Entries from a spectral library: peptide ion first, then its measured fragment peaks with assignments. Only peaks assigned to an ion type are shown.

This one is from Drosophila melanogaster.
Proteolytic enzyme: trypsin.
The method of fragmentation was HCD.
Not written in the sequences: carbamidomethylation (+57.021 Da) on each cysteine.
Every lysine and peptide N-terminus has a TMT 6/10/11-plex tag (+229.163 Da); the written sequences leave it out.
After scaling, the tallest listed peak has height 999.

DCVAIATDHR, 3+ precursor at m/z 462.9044
110.07 333 imm(H)
112.09 45 imm(R-NH3)
157.11 49 y1-H2O
158.09 124 y1-NH3
175.12 569 y1
230.17 158 tag ion
253.09 61 int(DH)
294.17 121 y2-H2O
295.15 101 y2-NH3
312.18 999 y2
345.20 383 b1
427.21 43 y3
477.23 494 a2
505.23 829 b2
528.25 48 y4
576.30 358 a3
599.29 102 y5
604.30 397 b3
647.34 88 a4
675.33 238 b4
Assignment confidence: secure, 99%

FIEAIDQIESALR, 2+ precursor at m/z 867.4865
120.08 118 imm(F)
158.09 138 y1-NH3
159.08 74 int(SA)
175.12 470 y1
201.09 71 int(EA)
230.17 999 tag ion
243.13 144 int(IE)
244.09 147 int(DQ)
271.18 162 y2-NH3
314.17 104 int(IEA)
349.24 322 a1
377.24 524 b1
446.27 224 y4
490.32 139 b2
619.37 323 b3
690.40 311 b4
798.45 101 y7-H2O
816.46 102 y7
918.51 169 b6
1046.57 143 b7
Assignment confidence: secure, 99%

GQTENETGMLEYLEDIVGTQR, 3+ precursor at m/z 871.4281
136.08 677 imm(Y)
175.12 399 y1
215.14 146 int(LE-CO)
230.17 269 tag ion
243.13 223 int(LE)
358.16 126 int(LED)
415.25 133 b2
461.25 450 y4
516.30 182 b3
560.32 311 y5
645.34 415 b4
673.40 334 y6
759.38 283 b5
788.43 310 y7
888.43 290 b6
917.47 470 y8
989.48 156 b7
1028.48 148 b8-H2O
1030.56 298 y9
1046.50 999 b8
1149.54 170 a9
1177.54 559 b9
1193.62 345 y10
1322.66 221 y11
1419.67 242 b11
Assignment confidence: secure, 99%